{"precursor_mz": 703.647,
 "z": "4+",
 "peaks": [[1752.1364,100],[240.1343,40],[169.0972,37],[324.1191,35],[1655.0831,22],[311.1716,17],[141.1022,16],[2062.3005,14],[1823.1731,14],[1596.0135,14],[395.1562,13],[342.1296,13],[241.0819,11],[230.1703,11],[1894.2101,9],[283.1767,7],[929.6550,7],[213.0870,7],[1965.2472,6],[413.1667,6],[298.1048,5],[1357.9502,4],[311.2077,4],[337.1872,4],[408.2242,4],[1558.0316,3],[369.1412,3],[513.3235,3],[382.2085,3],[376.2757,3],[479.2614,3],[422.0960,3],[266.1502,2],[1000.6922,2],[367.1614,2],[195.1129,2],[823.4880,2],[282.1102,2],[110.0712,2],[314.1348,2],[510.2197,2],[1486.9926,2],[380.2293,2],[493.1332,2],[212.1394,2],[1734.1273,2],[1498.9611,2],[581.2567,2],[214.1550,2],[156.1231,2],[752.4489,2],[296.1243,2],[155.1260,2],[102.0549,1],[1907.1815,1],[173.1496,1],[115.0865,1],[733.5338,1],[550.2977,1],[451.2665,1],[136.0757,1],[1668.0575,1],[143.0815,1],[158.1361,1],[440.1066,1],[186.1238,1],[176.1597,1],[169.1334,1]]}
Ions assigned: 376.2757 -> y1; 733.5338 -> y2; 929.6550 -> y4; 1000.6922 -> y5; 1357.9502 -> y6; 1486.9926 -> y7; 1558.0316 -> y8; 1655.0831 -> y9; 1752.1364 -> y10; 1823.1731 -> y11; 1894.2101 -> y12; 1965.2472 -> y13; 2062.3005 -> y14; 440.1066 -> b3; 1734.1273 -> y10-H2O; 241.0819 -> b2-H3PO4; 342.1296 -> b3-H3PO4; 422.0960 -> b3-H2O; 413.1667 -> b4-H3PO4; 493.1332 -> b4-H2O; 510.2197 -> b5-H3PO4; 581.2567 -> b6-H3PO4; 115.0865 -> int AA-CO; 141.1022 -> int AP-CO; 143.0815 -> int AA; 169.0972 -> int AP; 195.1129 -> int PP; 240.1343 -> int APA; 266.1502 -> int APP; 311.1716 -> int APAA; 337.1872 -> int PAAP; 408.2242 -> int PAAPA; 479.2614 -> int PAAPAA; 752.4489 -> int PPAEK[+229.1629]; 823.4880 -> int PPAEK[+229.1629]A; 102.0549 -> imm E; 230.1703 -> whole tag
Proposed peptide: [+42.0106]-S[+79.9663]ETAPAAPAAAPPAEK[+229.1629]APVK[+229.1629]K[+229.1629] (prob. 95%)
PTMs: acetylation on the N-terminus, phosphorylation on S1, a TMT 6/10/11-plex tag on K16, a TMT 6/10/11-plex tag on K20 and a TMT 6/10/11-plex tag on K21 | Formula: C115[13C]12H211N27[15N]3O38P | Monoisotopic mass: 2810.5552 Da | Intensity explained: 75% | Cleavages seen: 14 of 20 | Precursor neutral mass: 2810.559 Da

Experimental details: The material is from Homo sapiens. Sample conditions: strain: iPSC line with NKX2-1 GFP and SFTPC tdTomato reporters; material: iPSC-derived alveolar epithelial type 2 cells; genotype: doxycycline-inducible KRAS G12D in AAVS1; extract: phosphopeptide enrichment; tmt mix: doxycycline vs vehicle. Protein cleavage by trypsin. Source instrument: Q Exactive HF-X. Charge deconvolution was applied to those fragments whose charge was readable.